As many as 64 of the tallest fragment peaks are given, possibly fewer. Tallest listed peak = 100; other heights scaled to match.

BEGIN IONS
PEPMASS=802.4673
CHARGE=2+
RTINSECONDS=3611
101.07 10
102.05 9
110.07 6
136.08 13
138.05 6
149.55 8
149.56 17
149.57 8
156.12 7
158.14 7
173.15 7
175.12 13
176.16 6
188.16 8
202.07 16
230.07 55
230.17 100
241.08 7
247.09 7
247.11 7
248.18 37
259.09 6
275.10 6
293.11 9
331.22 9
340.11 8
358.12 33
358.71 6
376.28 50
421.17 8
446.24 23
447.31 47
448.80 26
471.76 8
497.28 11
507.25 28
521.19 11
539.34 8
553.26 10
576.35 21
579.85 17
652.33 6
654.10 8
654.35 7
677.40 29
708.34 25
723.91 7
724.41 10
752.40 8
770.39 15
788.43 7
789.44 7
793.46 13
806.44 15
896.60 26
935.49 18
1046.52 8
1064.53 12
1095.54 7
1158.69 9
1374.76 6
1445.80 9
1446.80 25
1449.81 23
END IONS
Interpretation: [TMT6plex]-TDFDK[TMT6plex]YK[TMT6plex] - 99%
Modifications: a TMT 6/10/11-plex tag on the N-terminus, a TMT 6/10/11-plex tag on K5 and a TMT 6/10/11-plex tag on K7 | Elemental formula: C66[13C]12H121N12[15N]3O20 | Mass error: -1.6 ppm | Intensity explained: 29% | Backbone bonds with an ion: 5 of 6 | Neutral mass: 1602.920 Da
Peaks accounted for:
y1	376.28
y2	539.34
y3	896.60
y5	1158.69
y5^2+	579.85
b1	331.22
b2	446.24
b4	708.34
precursor-H2O^2+	793.46
Imm-Y	136.08
intact tag	230.17

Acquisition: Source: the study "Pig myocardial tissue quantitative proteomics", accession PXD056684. Source species: Sus scrofa domesticus. Sample details: strain: Large White; material: myocardial tissue. The sample was digested using trypsin. Instrument = Orbitrap Fusion; fragmentation = HCD.